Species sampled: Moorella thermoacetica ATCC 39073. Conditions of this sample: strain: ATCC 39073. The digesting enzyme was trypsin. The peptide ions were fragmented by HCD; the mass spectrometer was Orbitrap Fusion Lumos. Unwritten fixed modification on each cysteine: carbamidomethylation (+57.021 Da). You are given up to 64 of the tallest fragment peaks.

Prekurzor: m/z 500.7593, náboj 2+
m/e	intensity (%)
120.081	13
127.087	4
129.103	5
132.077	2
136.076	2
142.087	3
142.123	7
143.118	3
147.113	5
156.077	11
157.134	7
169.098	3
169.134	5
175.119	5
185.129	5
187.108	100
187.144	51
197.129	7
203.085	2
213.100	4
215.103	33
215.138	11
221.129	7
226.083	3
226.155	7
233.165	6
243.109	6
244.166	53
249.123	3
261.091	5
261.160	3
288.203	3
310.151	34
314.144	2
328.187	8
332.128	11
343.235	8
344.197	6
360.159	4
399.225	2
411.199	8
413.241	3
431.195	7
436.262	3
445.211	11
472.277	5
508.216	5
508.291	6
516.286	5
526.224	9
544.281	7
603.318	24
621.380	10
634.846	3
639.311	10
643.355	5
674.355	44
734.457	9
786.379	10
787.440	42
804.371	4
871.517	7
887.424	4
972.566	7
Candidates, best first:
  ITFLDTPGH, probability 99%
Mods: none
Monoisotopic mass: 999.5025 Da
Mass error: +1.5 ppm
Precursor neutral mass: 999.504 Da
Fragment assignments: y1+ = 156.077; y2+ = 213.100; y3+ = 310.151; y4+ = 411.199; y5+ = 526.224; y6+ = 639.311; y7+ = 786.379; y8+ = 887.424; b2+ = 215.138; y5-H2O+ = 508.216; b2-H2O+ = 197.129; b3-H2O+ = 344.197; a2+ = 187.144; imm F = 120.081